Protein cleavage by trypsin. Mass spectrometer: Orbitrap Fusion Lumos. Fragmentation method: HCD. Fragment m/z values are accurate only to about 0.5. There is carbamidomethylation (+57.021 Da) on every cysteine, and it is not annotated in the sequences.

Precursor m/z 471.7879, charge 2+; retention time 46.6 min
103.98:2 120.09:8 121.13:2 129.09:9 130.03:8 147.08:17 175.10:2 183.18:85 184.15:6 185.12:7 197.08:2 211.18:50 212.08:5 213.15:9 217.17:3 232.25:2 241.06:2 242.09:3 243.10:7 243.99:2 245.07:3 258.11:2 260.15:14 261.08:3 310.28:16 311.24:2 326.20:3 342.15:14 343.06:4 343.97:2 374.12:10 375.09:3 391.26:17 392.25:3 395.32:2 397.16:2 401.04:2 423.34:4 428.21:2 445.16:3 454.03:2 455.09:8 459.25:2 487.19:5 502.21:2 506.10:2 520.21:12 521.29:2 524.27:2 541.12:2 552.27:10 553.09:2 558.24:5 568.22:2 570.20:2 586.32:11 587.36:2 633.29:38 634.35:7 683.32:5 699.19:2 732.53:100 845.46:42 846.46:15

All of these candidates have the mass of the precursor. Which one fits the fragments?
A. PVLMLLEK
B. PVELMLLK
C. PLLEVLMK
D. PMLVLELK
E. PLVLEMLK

PLVLEMLK (E). Count of matched b and y ions: 8 for A, 9 for B, 8 for C, 7 for D and 12 for E.

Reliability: 0.99
Labelled peaks: 103.98 -> immonium M, 129.09 -> y1-H2O, 147.08 -> y1, 183.18 -> a2, 211.18 -> b2, 242.09 -> y2-H2O, 243.10 -> y2-NH3, 260.15 -> y2, 310.28 -> b3, 374.12 -> y3-NH3, 375.09 -> y3-NH3 M+1, 391.26 -> y3, 392.25 -> y3 M+1, 502.21 -> y4-H2O, 520.21 -> y4, 521.29 -> y4 M+1, 524.27 -> a5, 552.27 -> b5, 553.09 -> b5 M+1, 633.29 -> y5, 634.35 -> y5 M+1, 683.32 -> b6, 732.53 -> y6, 845.46 -> y7, 846.46 -> y7 M+1